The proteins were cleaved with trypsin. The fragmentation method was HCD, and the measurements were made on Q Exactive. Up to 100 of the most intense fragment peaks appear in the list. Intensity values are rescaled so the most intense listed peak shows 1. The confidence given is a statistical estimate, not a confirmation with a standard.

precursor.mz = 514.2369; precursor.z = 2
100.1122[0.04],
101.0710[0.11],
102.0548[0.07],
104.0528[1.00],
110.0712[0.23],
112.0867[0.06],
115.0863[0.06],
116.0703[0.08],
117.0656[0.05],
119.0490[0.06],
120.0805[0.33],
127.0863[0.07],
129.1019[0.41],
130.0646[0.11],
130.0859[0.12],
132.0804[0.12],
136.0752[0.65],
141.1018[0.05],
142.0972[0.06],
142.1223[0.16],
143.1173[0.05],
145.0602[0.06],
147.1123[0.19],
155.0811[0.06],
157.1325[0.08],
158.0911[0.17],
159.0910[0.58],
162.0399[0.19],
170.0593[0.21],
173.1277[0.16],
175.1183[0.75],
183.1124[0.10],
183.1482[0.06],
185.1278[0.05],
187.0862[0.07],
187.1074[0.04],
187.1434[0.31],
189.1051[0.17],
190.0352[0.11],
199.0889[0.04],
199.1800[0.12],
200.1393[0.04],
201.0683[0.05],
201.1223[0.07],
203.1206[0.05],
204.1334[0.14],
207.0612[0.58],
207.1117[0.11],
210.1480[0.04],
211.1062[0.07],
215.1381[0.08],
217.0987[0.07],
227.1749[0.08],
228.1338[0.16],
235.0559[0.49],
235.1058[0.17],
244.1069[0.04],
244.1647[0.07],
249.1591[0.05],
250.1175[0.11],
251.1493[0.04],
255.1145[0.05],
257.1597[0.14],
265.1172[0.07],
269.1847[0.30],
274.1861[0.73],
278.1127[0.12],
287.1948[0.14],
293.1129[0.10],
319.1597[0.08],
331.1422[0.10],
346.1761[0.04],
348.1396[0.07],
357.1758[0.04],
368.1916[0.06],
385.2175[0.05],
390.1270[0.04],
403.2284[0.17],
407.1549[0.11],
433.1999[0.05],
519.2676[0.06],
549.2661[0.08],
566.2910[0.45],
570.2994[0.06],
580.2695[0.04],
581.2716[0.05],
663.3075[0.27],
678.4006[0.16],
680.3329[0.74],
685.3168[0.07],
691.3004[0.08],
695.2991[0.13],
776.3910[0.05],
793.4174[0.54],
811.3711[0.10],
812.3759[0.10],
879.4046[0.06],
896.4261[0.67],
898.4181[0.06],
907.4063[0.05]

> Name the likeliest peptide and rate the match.
MCLNYEVR
Posterior probability: 0.99

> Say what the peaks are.
104.0528 (Imm-M), 175.1183 (y1), 680.3329 (y5), 274.1861 (y2), 896.4261 (y7), 136.0752 (Imm-Y), 207.0612 (a2), 793.4174 (y6), 235.0559 (b2), 566.2910 (y4), 663.3075 (y5-NH3), 158.0911 (y1-NH3), 189.1051 (int. CL-CO), 403.2284 (y3), 228.1338 (int. LN), 257.1597 (y2-NH3), 278.1127 (int. NY), 250.1175 (int. NY-CO), 407.1549 (int. NYE), 293.1129 (int. YE), 331.1422 (int. CLN), 549.2661 (y4-NH3), 102.0548 (Imm-E), 265.1172 (int. YE-CO), 348.1396 (b3), 217.0987 (int. CL), 112.0867 (Imm-R-NH3), 879.4046 (y7-NH3), 776.3910 (y6-NH3), 385.2175 (y3-H2O), 200.1393 (int. LN-CO)

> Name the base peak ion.
m/z 104.0528 is identified as Imm-M, representing the immonium ion of methionine.

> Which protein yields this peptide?
Mucin-5AC (MUC5AC, P98088, Homo sapiens), residues 1830 to 1837.

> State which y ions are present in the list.
y1, y2, y3, y4, y5, y6 and y7.

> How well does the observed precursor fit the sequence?
The theoretical value, m/z 514.2386, yields a relative error of -3.3 ppm.